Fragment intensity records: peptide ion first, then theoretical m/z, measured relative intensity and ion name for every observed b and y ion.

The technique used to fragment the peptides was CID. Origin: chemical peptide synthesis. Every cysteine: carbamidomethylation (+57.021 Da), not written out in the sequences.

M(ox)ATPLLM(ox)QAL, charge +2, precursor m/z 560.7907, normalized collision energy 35
203.139 55 y2
219.080 222 b2
320.127 333 b3
331.198 129 y3
417.180 92 b4
478.233 777 y4
530.264 777 b5
591.317 240 y5
643.348 666 b6
704.401 37 y6
790.384 277 b7
801.454 999 y7
902.502 55 y8
918.442 166 b8
973.539 74 y9
989.479 148 b9

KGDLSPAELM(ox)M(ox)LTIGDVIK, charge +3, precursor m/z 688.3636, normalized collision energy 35
260.197 70 y2
299.663 10 b6 2+
301.151 30 b3
335.182 10 b7 2+
359.265 70 y3
373.226 20 y7 2+
399.703 30 b8 2+
414.235 90 b4
429.768 30 y8 2+
456.245 100 b9 2+
474.292 380 y4
501.267 250 b5
503.286 140 y9 2+
529.763 270 b10 2+
531.314 999 y5
576.804 220 y10 2+
598.320 40 b6
603.281 460 b11 2+
633.346 220 y11 2+
644.398 490 y6
659.823 749 b12 2+
669.357 140 b7
710.347 320 b13 2+
745.445 709 y7
766.889 250 b14 2+
781.912 220 y14 2+
795.399 420 b15 2+
798.399 360 b8
825.428 80 y15 2+
852.913 140 b16 2+
858.529 250 y8
881.970 20 y16 2+
902.447 350 b17 2+
911.483 250 b9
939.484 50 y17 2+
958.989 669 b18 2+
967.994 10 y18 2+
1005.565 220 y9
1058.519 110 b10
1152.600 60 y10
1205.554 20 b11

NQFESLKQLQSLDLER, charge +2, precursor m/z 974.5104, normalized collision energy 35
304.162 20 y2
390.177 100 b3
417.246 380 y3
519.220 70 b4
532.273 170 y4
544.790 20 b9 2+
606.252 50 b5
608.820 20 b10 2+
615.346 40 y10 2+
645.357 100 y5
671.888 30 y11 2+
715.404 100 y12 2+
719.336 100 b6
732.389 480 y6
779.925 70 y13 2+
822.933 20 b14 2+
847.431 70 b7
853.460 360 y14 2+
860.447 380 y7
887.455 10 b15 2+
917.489 60 y15 2+
1088.573 180 b9
1101.590 999 y9
1216.632 140 b10
1229.685 709 y10
1303.664 30 b11
1342.769 190 y11
1416.748 60 b12
1429.801 360 y12
1531.775 300 b13
1558.844 160 y13
1644.859 20 b14
1705.912 100 y14
1773.902 80 b15

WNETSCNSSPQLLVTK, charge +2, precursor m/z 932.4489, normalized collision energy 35
301.130 40 b2
347.229 220 y3
430.172 130 b3
460.313 260 y4
486.790 40 y9 2+
531.220 60 b4
543.811 10 y10 2+
573.397 130 y5
618.252 60 b5
623.827 20 y11 2+
701.456 70 y6
717.867 110 y13 2+
778.282 40 b6
782.388 280 y14 2+
798.508 999 y7
839.409 110 y15 2+
885.540 609 y8
892.325 160 b7
972.572 440 y9
979.357 50 b8
1066.389 140 b9
1086.615 430 y10
1163.442 60 b10
1246.646 460 y11
1291.501 40 b11
1333.678 490 y12
1404.585 100 b12
1434.726 500 y13
1517.669 170 b13
1563.768 140 y14
1616.737 220 b14
1717.785 40 b15

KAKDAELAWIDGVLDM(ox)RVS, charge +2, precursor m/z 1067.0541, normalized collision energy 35
443.261 74 b4
508.255 296 y4
514.298 19 b5
623.282 55 y5
643.341 111 b6
649.841 19 b12 2+
689.345 55 y12 2+
699.375 37 b13 2+
736.366 111 y6
755.917 19 b14 2+
756.425 166 b7
810.409 55 y14 2+
813.430 37 b15 2+
827.462 314 b8
835.434 37 y7
845.927 37 y15 2+
886.948 37 b16 2+
892.456 980 y8
903.441 37 y16 2+
964.999 130 b17 2+
967.488 148 y17 2+
1003.007 130 y18 2+
1007.483 240 y9
1013.541 426 b9
1014.533 647 b18 2+
1120.567 222 y10
1126.625 259 b10
1241.652 999 b11
1298.674 19 b12
1306.646 333 y11
1377.683 259 y12
1397.742 166 b13
1490.767 130 y13
1510.826 111 b14
1619.810 37 y14
1625.853 426 b15
1690.847 130 y15
1805.874 55 y16

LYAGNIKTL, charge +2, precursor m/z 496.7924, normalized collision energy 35
233.150 110 y2
277.155 340 b2
348.192 90 b3
358.719 10 y7 2+
361.245 90 y3
405.213 10 b4
431.245 50 b8 2+
440.250 40 y8 2+
474.329 130 y4
519.256 20 b5
588.372 40 y5
632.340 70 b6
645.393 200 y6
716.430 999 y7
760.435 130 b7
861.483 80 b8
879.493 60 y8

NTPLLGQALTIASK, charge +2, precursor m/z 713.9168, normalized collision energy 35
216.098 10 b2
305.182 20 y3
418.266 20 y4
426.235 20 b4
519.314 50 y5
539.319 60 b5
557.845 10 y11 2+
596.340 10 b6
606.372 999 y12 2+
632.398 40 y6
656.895 50 y13 2+
703.435 40 y7
724.399 10 b7
795.436 20 b8
831.493 40 y8
888.515 200 y9
908.520 30 b9
1001.599 50 y10
1009.568 20 b10
1122.652 30 b11
1193.689 20 b12
1211.736 120 y12
1280.721 10 b13

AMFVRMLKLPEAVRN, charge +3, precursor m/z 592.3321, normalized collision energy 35
203.085 20 b2
289.162 10 y2
343.185 380 y6 2+
350.153 10 b3
388.230 40 y3
399.727 140 y7 2+
425.227 10 b7 2+
449.222 10 b4
459.267 160 y4
463.775 20 y8 2+
489.275 40 b8 2+
520.317 10 y9 2+
545.817 999 b9 2+
605.323 20 b5
658.865 40 b11 2+
663.887 20 y11 2+
685.363 889 y6
713.422 50 y12 2+
736.363 20 b6
786.956 210 y13 2+
798.447 120 y7
821.968 20 b14 2+
849.447 160 b7
852.476 20 y14 2+
926.542 20 y8
977.542 190 b8
1090.626 170 b9

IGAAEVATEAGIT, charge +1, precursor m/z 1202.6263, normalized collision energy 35
541.298 20 b6
612.335 30 b7
662.336 20 y7
713.383 30 b8
842.425 130 b9
913.463 150 b10
970.484 350 b11
1083.568 999 b12

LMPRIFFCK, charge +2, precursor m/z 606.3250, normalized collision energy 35
245.132 40 b2
307.143 100 y2
454.212 90 y3
484.263 999 y7 2+
498.286 50 b4
533.272 20 b8 2+
549.783 160 y8 2+
714.364 30 y5
758.438 130 b6
905.507 210 b7
967.518 519 y7
1065.537 130 b8